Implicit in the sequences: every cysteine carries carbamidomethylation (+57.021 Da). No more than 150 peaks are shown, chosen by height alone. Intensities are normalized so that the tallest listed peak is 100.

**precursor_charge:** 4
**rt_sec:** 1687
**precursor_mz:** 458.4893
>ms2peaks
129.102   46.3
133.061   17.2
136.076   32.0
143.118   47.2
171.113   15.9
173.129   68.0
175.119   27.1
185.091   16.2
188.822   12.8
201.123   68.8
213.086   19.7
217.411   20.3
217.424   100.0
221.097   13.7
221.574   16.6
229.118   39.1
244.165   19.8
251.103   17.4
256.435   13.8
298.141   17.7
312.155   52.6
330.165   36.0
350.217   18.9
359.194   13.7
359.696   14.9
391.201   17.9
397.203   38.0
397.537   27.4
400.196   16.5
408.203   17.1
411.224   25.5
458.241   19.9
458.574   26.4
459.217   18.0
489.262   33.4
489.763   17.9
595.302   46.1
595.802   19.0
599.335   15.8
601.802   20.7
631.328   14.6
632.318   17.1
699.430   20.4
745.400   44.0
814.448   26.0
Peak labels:
mz,ion
244.165,y2
699.430,y6
350.217,y6^2
814.448,y7
489.262,y8^2
595.302,y10^2
397.203,y10^3
229.118,b2
330.165,b3
129.102,y1-H2O
312.155,b3-H2O
411.224,b4-H2O
201.123,a2
185.091,internal PD-CO
213.086,internal PD
136.076,imm(Y)
397.537,y10^3 isotope
489.763,y8^2 isotope
595.802,y10^2 isotope
Call: IDTVVNPDYN[+0.9840]GNRKPK (strong, 90%)
Modifications: deamidation on N10; Elemental formula: C79H127N23O27; Backbone bonds with an ion: 7 of 15; Observed mass: 1829.928 Da; Residues whose order the peaks leave open: I1-D2, V4-N6, P7-D8, G11-K14, P15-K16

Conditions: Proteins were cut into peptides with trypsin. Spectra were acquired by HCD fragmentation; the instrument was Q Exactive.